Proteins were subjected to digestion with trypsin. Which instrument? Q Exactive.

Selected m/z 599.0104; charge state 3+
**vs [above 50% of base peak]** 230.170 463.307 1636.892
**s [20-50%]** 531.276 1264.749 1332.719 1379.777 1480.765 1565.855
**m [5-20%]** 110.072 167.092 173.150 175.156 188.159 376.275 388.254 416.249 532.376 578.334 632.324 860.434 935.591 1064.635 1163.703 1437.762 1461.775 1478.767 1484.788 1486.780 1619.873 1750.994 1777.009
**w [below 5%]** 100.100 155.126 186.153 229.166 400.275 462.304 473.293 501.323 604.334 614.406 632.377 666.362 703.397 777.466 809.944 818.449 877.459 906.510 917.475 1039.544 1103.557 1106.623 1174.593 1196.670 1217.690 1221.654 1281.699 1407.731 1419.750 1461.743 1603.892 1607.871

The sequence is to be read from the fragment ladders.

The precursor sits at m/z 599.0104 with charge 3+, so the neutral mass is 1794.009 Da.

y series, C-terminal end first, starting from the mass of water plus a proton (19.018):
y1 376.275: +357.257 = K(+229.16)
y2 463.307: +87.032 = S
y3 578.334: +115.027 = D
y4 935.591: +357.257 = K(+229.16)
y5 1064.635: +129.044 = E
y6 1163.703: +99.068 = V
y7 1264.749: +101.046 = T
y8 1379.777: +115.028 = D
Beyond the last y ion, up to the whole peptide (MH+): 415.24 = W with the terminal +229.16

b ions in order from the N-terminus, measured from a proton (1.007):
b1 416.249: +415.242 = W with the terminal +229.16
b2 531.276: +115.027 = D
b3 632.324: +101.048 = T
b5 860.434: +228.110 = perhaps D + L/I, or E + V, or M + P (order unknown)
b6 1217.690: +357.256 = K(+229.16)
b7 1332.719: +115.029 = D
b8 1419.750: +87.031 = S
Whole peptide (MH+, less water) minus the last b ion: 357.26 = K(+229.16)

The spectrum is assigned to (+229.16)-WDTVEK(+229.16)DSK(+229.16), calculated mass 1794.013 Da.

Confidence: confident, 99%
Ion assignments: 230.170 tag ion, 376.275 y1+, 388.254 a1+, 416.249 b1+, 463.307 y2+, 473.293 internal K(+229.16)D, 531.276 b2+, 578.334 y3+, 604.334 a3+, 632.324 b3+, 860.434 b5+, 935.591 y4+, 1064.635 y5+, 1163.703 y6+, 1217.690 b6+, 1264.749 y7+, 1332.719 b7+, 1379.777 y8+, 1419.750 b8+